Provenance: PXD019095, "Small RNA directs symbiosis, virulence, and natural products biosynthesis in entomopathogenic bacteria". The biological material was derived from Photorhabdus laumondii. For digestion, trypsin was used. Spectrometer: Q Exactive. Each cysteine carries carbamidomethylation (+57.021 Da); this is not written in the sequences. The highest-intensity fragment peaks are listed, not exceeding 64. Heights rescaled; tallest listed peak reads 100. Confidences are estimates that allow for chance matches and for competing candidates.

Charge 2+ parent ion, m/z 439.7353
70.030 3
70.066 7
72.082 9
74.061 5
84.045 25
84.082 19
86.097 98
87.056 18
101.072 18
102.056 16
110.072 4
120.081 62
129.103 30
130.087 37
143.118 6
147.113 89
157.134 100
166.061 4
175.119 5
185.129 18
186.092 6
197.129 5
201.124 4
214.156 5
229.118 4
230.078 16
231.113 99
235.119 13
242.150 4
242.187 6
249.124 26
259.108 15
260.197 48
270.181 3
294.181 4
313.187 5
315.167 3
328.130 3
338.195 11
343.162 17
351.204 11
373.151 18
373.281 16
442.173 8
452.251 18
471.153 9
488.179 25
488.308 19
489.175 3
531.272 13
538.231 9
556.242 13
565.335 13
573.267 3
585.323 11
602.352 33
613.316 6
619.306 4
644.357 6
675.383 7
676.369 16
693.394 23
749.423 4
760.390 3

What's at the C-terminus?
Lysine (K).

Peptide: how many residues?
7 residues in total.

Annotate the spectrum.
84.045  imm E-H2O
84.082  imm K-NH3
86.097  imm L/I
87.056  imm N
102.056  a1+
120.081  imm F
129.103  y1-H2O+
130.087  y1-NH3+
147.113  y1+
201.124  int. DI-CO
229.118  int. DI
230.078  int. ND
242.187  y2-H2O+
249.124  a2+
259.108  b2-H2O+
260.197  y2+
343.162  int. NDI
373.151  b3-H2O+
373.281  y3+
488.179  b4-H2O+
488.308  y4+
489.175  b4-H2O+ 13C
585.323  y5-NH3+
602.352  y5+
749.423  y6+

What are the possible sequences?
1. EFNDILK, 99%

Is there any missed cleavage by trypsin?
Count: 0.

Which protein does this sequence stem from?
Aspartate ammonia-lyase (aspA, A0A6L9JN08), residues 180 to 186.